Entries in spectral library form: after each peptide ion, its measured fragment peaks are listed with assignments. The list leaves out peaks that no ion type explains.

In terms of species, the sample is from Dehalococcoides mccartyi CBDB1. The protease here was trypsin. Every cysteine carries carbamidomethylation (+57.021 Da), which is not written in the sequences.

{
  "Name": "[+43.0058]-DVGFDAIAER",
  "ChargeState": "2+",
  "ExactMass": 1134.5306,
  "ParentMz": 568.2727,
  "mz": [120.081, 159.040, 175.119, 230.114, 258.109, 297.119, 304.162, 315.130, 375.199, 411.213, 419.193, 462.201, 488.283, 559.321, 674.348, 821.417, 878.438, 977.507, 978.511],
  "intensity": [4, 6, 7, 6, 18, 7, 7, 41, 21, 6, 7, 5, 14, 27, 64, 35, 100, 5, 5],
  "label": ["imm F", "b1", "y1", "a2", "b2", "b3-18", "y2", "b3", "y3", "y7^2", "internal-VGFD", "b4", "y4", "y5", "y6", "y7", "y8", "y9", "y9 isotope"]
}
Est. probability: 85%

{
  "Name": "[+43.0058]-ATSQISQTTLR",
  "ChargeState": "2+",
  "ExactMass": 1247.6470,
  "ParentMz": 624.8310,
  "mz": [175.119, 188.103, 198.087, 216.098, 285.120, 288.203, 299.135, 303.130, 317.146, 329.182, 389.251, 413.178, 430.230, 431.189, 464.766, 490.299, 508.282, 508.774, 516.280, 517.282, 544.273, 558.804, 559.304, 567.812, 615.825, 618.359, 687.380, 688.366, 705.390, 818.475, 929.508, 946.533, 1033.565, 1134.612],
  "intensity": [7, 3, 7, 21, 16, 3, 4, 5, 9, 3, 7, 15, 3, 13, 6, 14, 4, 2, 2, 2, 9, 4, 4, 3, 5, 12, 4, 3, 100, 71, 5, 24, 19, 4],
  "label": ["y1", "a2", "b2-18", "b2", "b3-18", "y2", "internal-TSQ-18", "b3", "internal-TSQ", "internal-SQI", "y3", "b4-18", "internal-TSQI", "b4", "y8-18^2", "y4", "y9-18^2", "y9-17^2", "a5", "y9^2", "b5", "y10-18^2", "y10-18^2 isotope", "y10^2", "precursor-18^2", "y5", "y6-18", "y6-17", "y6", "y7", "y8-17", "y8", "y9", "y10"]
}
Est. probability: 90%